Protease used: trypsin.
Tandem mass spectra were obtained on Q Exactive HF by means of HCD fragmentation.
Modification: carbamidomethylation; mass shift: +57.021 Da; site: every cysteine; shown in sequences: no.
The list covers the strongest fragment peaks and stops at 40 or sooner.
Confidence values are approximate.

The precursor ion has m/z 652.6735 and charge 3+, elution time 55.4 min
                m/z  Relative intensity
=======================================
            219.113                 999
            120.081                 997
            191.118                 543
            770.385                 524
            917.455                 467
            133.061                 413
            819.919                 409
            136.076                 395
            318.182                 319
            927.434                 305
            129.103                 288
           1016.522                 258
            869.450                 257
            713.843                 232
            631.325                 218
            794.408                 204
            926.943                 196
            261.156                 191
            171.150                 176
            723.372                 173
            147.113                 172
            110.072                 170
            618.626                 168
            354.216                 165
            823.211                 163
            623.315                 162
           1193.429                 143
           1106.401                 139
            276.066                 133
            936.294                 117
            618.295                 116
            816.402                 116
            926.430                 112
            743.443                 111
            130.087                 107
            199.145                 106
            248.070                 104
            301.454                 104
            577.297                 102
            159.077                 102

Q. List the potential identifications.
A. FAVVITDGHVTANPCGGIK
Certainty: very high
Other candidates: none in contention

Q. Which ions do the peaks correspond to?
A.
110.072 → imm H
120.081 → imm F
129.103 → y1-H2O
130.087 → y1-NH3
147.113 → y1
171.150 → int VV-CO
191.118 → a2
199.145 → int VV
219.113 → b2
318.182 → b3
577.297 → y11++
631.325 → y6
713.843 → y14++
770.385 → y15++
816.402 → y8
819.919 → y16++
869.450 → y17++
917.455 → y9
1016.522 → y10

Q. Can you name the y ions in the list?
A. y1, y6, y8, y9, y10, y11, y14, y15, y16 and y17.

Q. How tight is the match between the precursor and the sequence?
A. Computed m/z 652.6718, giving +2.6 ppm error.

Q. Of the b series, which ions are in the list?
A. b2 and b3.

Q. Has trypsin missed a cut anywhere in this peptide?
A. The peptide contains none.